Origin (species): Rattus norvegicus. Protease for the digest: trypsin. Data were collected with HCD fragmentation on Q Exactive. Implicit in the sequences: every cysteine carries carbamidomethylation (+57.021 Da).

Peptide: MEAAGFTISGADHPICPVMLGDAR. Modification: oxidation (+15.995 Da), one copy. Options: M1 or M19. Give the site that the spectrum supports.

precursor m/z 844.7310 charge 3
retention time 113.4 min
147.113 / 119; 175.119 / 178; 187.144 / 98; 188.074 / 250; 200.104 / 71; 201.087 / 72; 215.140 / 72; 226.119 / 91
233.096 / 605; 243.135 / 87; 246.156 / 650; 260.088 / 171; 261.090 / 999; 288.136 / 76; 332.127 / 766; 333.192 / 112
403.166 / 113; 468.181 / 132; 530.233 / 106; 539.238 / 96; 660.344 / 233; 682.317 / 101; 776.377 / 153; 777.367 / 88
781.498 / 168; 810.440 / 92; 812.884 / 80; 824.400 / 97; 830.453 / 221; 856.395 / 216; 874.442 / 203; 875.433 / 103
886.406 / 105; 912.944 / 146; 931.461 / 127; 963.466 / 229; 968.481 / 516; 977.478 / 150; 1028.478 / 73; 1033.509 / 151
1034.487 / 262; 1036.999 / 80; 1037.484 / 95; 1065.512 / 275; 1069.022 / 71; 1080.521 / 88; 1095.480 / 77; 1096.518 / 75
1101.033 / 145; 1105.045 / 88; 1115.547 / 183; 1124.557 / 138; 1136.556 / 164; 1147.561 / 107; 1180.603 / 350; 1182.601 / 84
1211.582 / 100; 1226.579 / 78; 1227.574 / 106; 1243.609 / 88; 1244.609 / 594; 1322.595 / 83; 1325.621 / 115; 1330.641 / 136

For b2 at 261.090, b3 at 332.127 and y11 at 1244.609, M19 gives a match and placement on M1 gives none. M19 is the modified position, so the peptide reads MEAAGFTISGADHPICPVM(ox)LGDAR.

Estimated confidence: secure
Explained peaks: b2 = 261.090 | b3 = 332.127 | y2 = 246.156 | a2 = 233.096 | y11 = 1244.609 | y20++ = 1065.512 | y9 = 1034.487 | y18++ = 963.466 | y16++ = 856.395 | y8 = 874.442 | y1 = 175.119 | y22++ = 1136.556 | y20-CH4SO++ = 1033.509 | y17++ = 912.944 | y21++ = 1101.033 | y18-CH4SO++ = 931.461 | b4 = 403.166 | y10 = 1147.561 | y11-NH3 = 1227.574 | int(TI-CO) = 187.144 | y16-CH4SO++ = 824.400 | y15++ = 812.884 | y19++ = 1036.999 | y19-NH3++ = 1028.478 | int(TI) = 215.140 | int(EA) = 201.087 | int(AAG) = 200.104
Likely interfering peptide: SGDVSQFPYVEFTGR, charge 2, m/z 844.90; its peaks: b3 = 260.088 | y8 = 968.481 | y9 = 1115.547 | y10 = 1243.609 | y11 = 1330.641